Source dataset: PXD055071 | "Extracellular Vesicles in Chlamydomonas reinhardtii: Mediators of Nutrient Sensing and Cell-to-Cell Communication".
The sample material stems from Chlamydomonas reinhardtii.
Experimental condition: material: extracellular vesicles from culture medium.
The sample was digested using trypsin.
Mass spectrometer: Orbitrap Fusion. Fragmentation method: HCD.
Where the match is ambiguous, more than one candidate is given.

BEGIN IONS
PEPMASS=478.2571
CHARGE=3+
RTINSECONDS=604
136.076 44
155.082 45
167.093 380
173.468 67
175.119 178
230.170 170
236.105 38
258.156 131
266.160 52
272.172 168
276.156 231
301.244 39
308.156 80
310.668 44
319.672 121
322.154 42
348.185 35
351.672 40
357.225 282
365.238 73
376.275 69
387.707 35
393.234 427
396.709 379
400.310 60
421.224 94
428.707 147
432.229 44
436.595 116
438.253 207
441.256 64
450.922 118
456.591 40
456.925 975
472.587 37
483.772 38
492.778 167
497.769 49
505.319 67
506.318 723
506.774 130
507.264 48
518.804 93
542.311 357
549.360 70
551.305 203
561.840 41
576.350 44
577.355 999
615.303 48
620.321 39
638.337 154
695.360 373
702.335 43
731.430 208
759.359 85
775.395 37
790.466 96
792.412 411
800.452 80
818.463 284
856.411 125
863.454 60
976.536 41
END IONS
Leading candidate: [+229.1629]-YLAPGSH[+57.0215]VM[+15.9949]R
Probability: 90%
Elemental formula: C60[13C]4H102N17[15N]O17S
Theoretical neutral mass: 1431.7496 Da
Precursor error: -0.1 ppm
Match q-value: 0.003
From protein: Hydroxyproline-rich cell wall protein (CHLRE_16g693600v5, A0A2K3CSD7)
Protein positions: 44-53
Taxon: Chlamydomonas reinhardtii
Residues whose order the peaks leave open: none
Labelled peaks: 175.119 is y1 +R; 322.154 is y2 +M[+15.9949]; 421.224 is y3 +V; 615.303 is y4 +H[+57.0215]; 308.156 is y4(2+); 702.335 is y5 +S; 351.672 is y5(2+); 759.359 is y6 +G; 856.411 is y7 +P; 428.707 is y7(2+); 393.234 is b1 +[+229.1629]-Y; 506.318 is b2 +L; 577.355 is b3 +A; 731.430 is b5 +PG; 818.463 is b6 +S; 506.774 is b7(2+) +H[+57.0215]; 258.156 is y2-CH4SO; 357.225 is y3-CH4SO; 551.305 is y4-CH4SO; 276.156 is y4-CH4SO(2+); 638.337 is y5-CH4SO; 319.672 is y5-CH4SO(2+); 695.360 is y6-CH4SO; 792.412 is y7-CH4SO; 396.709 is y7-CH4SO(2+); 863.454 is y8-CH4SO; 976.536 is y9-CH4SO; 800.452 is b6-H2O; 497.769 is b7-H2O(2+); 365.238 is a1; 549.360 is a3; 790.466 is a6; 456.925 is p-CH4SO(3+); 472.587 is p-NH3(3+); 136.076 is immonium Y; 230.170 is intact tag